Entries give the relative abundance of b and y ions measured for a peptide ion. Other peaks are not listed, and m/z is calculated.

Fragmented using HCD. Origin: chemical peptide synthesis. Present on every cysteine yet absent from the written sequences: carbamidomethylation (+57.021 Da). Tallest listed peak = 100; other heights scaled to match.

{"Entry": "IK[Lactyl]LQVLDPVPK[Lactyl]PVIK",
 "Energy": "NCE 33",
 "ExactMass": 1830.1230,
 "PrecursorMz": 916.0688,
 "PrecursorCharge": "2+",
 "MZ": [1517.930, 1404.846, 1276.787, 1177.719, 1064.635, 949.608, 882.529, 852.555, 767.503, 753.487, 656.434, 654.419, 555.350, 456.318, 427.292, 359.265, 314.207, 260.197, 147.113],
 "height": [13, 8, 14, 26, 29, 89, 2, 4, 2, 100, 5, 13, 16, 78, 37, 1, 92, 11, 7],
 "assignment": ["y13", "y12", "y11", "y10", "y9", "y8", "b7", "y7", "b6", "y6", "y5", "b5", "b4", "y4", "b3", "y3", "b2", "y2", "y1"]}

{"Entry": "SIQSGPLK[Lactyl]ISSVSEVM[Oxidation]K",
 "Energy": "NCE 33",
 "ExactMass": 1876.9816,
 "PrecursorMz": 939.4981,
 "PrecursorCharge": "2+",
 "MZ": [1549.814, 1462.782, 1405.761, 1308.708, 1195.624, 995.508, 882.424, 795.392, 708.360, 703.384, 683.372, 609.291, 522.259, 473.235, 416.214, 393.217, 329.182, 294.148, 201.123, 147.113],
 "height": [30, 28, 30, 6, 49, 84, 100, 27, 12, 16, 14, 51, 10, 5, 9, 33, 43, 60, 48, 20],
 "assignment": ["y14", "y13", "y12", "y11", "y10", "y9", "y8", "y7", "y6", "y12^2+", "b7", "y5", "y4", "b5", "b4", "y3", "b3", "y2", "b2", "y1"]}

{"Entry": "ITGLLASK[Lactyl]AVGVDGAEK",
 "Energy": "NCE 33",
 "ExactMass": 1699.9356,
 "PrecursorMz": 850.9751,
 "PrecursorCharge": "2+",
 "MZ": [1316.706, 1203.622, 1132.584, 1045.552, 845.436, 774.399, 675.331, 618.309, 519.241, 404.214, 385.245, 276.155, 272.160, 215.139, 147.113],
 "height": [47, 100, 89, 34, 71, 45, 95, 15, 41, 39, 49, 9, 83, 27, 19],
 "assignment": ["y13", "y12", "y11", "y10", "y9", "y8", "y7", "y6", "y5", "y4", "b4", "y2", "b3", "b2", "y1"]}

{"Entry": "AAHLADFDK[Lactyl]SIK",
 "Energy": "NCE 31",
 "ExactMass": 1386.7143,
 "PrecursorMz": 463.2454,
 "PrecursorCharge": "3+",
 "MZ": [1128.532, 1108.589, 995.504, 841.384, 809.440, 726.357, 662.372, 658.846, 579.289, 547.345, 498.256, 464.262, 405.224, 393.224, 347.229, 331.690, 290.148, 280.140, 260.197, 232.634, 147.113, 143.081],
 "height": [2, 3, 2, 1, 12, 14, 80, 3, 69, 69, 12, 91, 18, 40, 61, 6, 9, 56, 23, 2, 100, 46],
 "assignment": ["b10", "y9", "y8", "b8", "y6", "b7", "y5", "y11^2+", "b6", "y4", "y8^2+", "b5", "y6^2+", "b4", "y3", "y5^2+", "b6^2+", "b3", "y2", "b5^2+", "y1", "b2"]}

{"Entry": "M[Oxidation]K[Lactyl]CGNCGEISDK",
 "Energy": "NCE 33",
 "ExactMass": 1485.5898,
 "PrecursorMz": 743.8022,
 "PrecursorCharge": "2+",
 "MZ": [979.415, 648.320, 591.298, 565.211, 462.256, 349.172, 348.159, 262.140, 147.113],
 "height": [19, 36, 9, 28, 45, 100, 63, 23, 73],
 "assignment": ["y9", "y6", "y5", "b4", "y4", "y3", "b2", "y2", "y1"]}

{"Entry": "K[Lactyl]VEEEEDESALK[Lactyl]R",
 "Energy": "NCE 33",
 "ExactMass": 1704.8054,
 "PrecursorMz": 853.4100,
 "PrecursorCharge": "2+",
 "MZ": [1505.697, 1406.628, 1277.586, 1148.543, 1019.500, 890.458, 775.431, 646.388, 559.356, 558.277, 488.319, 429.234, 375.235, 300.192, 175.119],
 "height": [16, 100, 43, 46, 38, 28, 29, 18, 12, 9, 7, 19, 10, 36, 30],
 "assignment": ["y12", "y11", "y10", "y9", "y8", "y7", "y6", "y5", "y4", "b4", "y3", "b3", "y2", "b2", "y1"]}

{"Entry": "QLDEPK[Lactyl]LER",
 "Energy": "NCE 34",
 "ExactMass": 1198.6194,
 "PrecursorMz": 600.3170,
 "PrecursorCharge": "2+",
 "MZ": [1071.568, 1025.515, 958.484, 896.472, 843.457, 714.414, 617.362, 486.219, 417.246, 357.711, 357.177, 304.162, 242.150, 175.119],
 "height": [9, 1, 69, 2, 25, 100, 8, 1, 18, 34, 2, 14, 6, 22],
 "assignment": ["y8", "b8", "y7", "b7", "y6", "y5", "y4", "b4", "y3", "y5^2+", "b3", "y2", "b2", "y1"]}

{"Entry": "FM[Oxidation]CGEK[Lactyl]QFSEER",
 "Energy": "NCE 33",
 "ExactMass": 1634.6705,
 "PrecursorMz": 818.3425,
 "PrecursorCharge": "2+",
 "MZ": [1181.543, 1124.522, 995.479, 795.363, 667.305, 520.236, 512.163, 498.243, 433.204, 304.162, 295.111, 175.119],
 "height": [100, 28, 78, 66, 71, 57, 12, 2, 19, 47, 47, 40],
 "assignment": ["y9", "y8", "y7", "y6", "y5", "y4", "b4", "y7^2+", "y3", "y2", "b2", "y1"]}

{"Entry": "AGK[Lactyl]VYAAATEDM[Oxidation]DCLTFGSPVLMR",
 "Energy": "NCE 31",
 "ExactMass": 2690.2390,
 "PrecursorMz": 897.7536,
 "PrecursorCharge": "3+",
 "MZ": [1542.711, 1395.676, 1296.578, 1120.618, 1038.948, 1034.515, 1007.534, 906.487, 905.473, 893.894, 804.425, 759.418, 733.388, 702.397, 662.351, 615.365, 591.314, 518.312, 453.240, 428.250, 419.243, 367.198, 329.182, 308.186, 306.159, 175.119, 129.066],
 "height": [1, 2, 1, 15, 1, 2, 50, 59, 11, 2, 10, 98, 16, 34, 22, 36, 13, 3, 4, 12, 15, 1, 100, 4, 20, 27, 3],
 "assignment": ["y13", "y12", "b12", "y10", "b19^2+", "b10", "y9", "y8", "b9", "y15^2+", "b8", "y7", "b7", "y6", "b6", "y5", "b5", "y4", "b9^2+", "b4", "y3", "b7^2+", "b3", "y5^2+", "y2", "y1", "b2"]}

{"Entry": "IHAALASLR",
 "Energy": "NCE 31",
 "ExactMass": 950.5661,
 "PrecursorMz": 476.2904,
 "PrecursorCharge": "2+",
 "MZ": [838.489, 701.430, 630.393, 577.346, 559.356, 446.272, 419.748, 393.224, 375.235, 351.219, 332.692, 322.187, 288.203, 251.150, 175.119],
 "height": [3, 100, 27, 1, 14, 6, 58, 4, 5, 1, 1, 14, 2, 62, 18],
 "assignment": ["y8", "y7", "y6", "b6", "y5", "y4", "y8^2+", "b4", "y3", "y7^2+", "b7^2+", "b3", "y2", "b2", "y1"]}

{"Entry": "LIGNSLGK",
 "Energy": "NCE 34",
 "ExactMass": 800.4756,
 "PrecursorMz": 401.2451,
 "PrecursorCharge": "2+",
 "MZ": [688.399, 575.315, 404.250, 317.218, 284.197, 227.175, 204.134, 147.113],
 "height": [66, 100, 22, 45, 4, 14, 67, 49],
 "assignment": ["y7", "y6", "y4", "y3", "b3", "b2", "y2", "y1"]}

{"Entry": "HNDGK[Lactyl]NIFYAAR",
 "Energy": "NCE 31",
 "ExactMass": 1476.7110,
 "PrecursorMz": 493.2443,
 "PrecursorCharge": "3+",
 "MZ": [998.469, 854.452, 851.401, 740.409, 738.317, 652.307, 627.325, 624.274, 556.298, 480.257, 426.204, 424.158, 369.662, 367.136, 317.193, 314.166, 312.640, 252.109, 246.156, 240.632, 184.072, 175.119],
 "height": [2, 8, 5, 7, 53, 2, 100, 26, 1, 77, 21, 7, 13, 3, 26, 3, 6, 6, 4, 7, 3, 54],
 "assignment": ["b8", "y7", "b7", "y6", "b6", "b11^2+", "y5", "b5", "y9^2+", "y4", "b7^2+", "b4", "b6^2+", "b3", "y3", "y5^2+", "b5^2+", "b2", "y2", "y4^2+", "b3^2+", "y1"]}

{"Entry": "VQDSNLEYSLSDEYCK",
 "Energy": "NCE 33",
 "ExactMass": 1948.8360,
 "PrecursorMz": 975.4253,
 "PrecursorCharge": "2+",
 "MZ": [1722.716, 1607.689, 1520.657, 1406.614, 1293.530, 1164.488, 1001.424, 914.392, 801.308, 714.276, 657.320, 599.249, 544.236, 470.207, 430.193, 343.161, 307.143, 228.134, 147.113],
 "height": [27, 20, 13, 29, 81, 100, 97, 34, 89, 35, 25, 42, 12, 59, 24, 44, 70, 61, 21],
 "assignment": ["y14", "y13", "y12", "y11", "y10", "y9", "y8", "y7", "y6", "y5", "b6", "y4", "b5", "y3", "b4", "b3", "y2", "b2", "y1"]}

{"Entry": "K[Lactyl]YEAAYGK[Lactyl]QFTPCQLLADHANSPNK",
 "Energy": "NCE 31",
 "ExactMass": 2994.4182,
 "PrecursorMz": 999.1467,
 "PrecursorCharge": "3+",
 "MZ": [2042.989, 1431.679, 1330.631, 1307.670, 1276.100, 1252.105, 1183.563, 1179.612, 1115.030, 1099.537, 1066.528, 1055.504, 1021.998, 970.968, 953.444, 882.406, 855.388, 798.367, 767.379, 665.819, 654.339, 635.304, 630.321, 592.285, 564.266, 559.283, 528.256, 493.229, 477.225, 445.241, 441.707, 384.193, 364.187, 358.208, 261.156, 147.113, 131.081],
 "height": [1, 1, 4, 5, 1, 1, 1, 21, 1, 15, 27, 13, 6, 8, 42, 12, 3, 15, 34, 2, 9, 30, 18, 3, 28, 23, 6, 100, 7, 23, 2, 1, 84, 30, 10, 9, 2],
 "assignment": ["b16", "b11", "b10", "y12", "b21^2+", "y22^2+", "b9", "y11", "b18^2+", "y19^2+", "y10", "b8", "b16^2+", "y17^2+", "y9", "y8", "b7", "b6", "y7", "b10^2+", "y12^2+", "b5", "y6", "b9^2+", "b4", "y5", "b8^2+", "b3", "y9^2+", "y4", "y8^2+", "y7^2+", "b2", "y3", "y2", "y1", "y2^2+"]}